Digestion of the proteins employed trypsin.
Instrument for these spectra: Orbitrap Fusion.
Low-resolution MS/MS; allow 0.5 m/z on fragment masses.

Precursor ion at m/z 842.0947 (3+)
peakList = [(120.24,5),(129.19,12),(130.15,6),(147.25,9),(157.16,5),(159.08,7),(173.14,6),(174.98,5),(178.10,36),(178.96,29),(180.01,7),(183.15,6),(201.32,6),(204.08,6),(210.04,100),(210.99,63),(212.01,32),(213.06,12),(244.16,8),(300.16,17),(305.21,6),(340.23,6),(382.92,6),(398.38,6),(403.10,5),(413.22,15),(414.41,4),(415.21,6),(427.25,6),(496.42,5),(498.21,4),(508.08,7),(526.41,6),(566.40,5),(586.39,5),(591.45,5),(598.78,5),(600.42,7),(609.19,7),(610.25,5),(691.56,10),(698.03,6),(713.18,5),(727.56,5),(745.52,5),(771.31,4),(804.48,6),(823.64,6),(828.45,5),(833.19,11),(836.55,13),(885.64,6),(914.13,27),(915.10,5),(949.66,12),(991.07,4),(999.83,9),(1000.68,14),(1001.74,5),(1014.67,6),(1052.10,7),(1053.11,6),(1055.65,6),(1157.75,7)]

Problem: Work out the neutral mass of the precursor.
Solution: 2523.262 Da, calculated as (m/z − 1.00728) × 3.

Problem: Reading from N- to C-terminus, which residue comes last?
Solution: Lysine, written K.

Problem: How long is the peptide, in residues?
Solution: 24 residues.

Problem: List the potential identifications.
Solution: {"LPSDITAGVELNDGQWHSVSLSAK": 0.99}

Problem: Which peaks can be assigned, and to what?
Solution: [(129.19, "y1-H2O"), (147.25, "y1"), (159.08, "immonium W"), (183.15, "a2"), (210.04, "y4^2"), (305.21, "y3"), (413.22, "b4"), (414.41, "b4 iso1"), (526.41, "b5"), (586.39, "y6-H2O"), (691.56, "y7"), (828.45, "y8"), (885.64, "y16^2"), (914.13, "y17^2"), (949.66, "y18^2"), (999.83, "y19^2"), (1014.67, "y9"), (1157.75, "y22^2")]

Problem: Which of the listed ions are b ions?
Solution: b4 and b5.

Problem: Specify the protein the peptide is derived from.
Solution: Contactin-associated protein-like 4 (CNTNAP4, Q9C0A0), residues 438 to 461.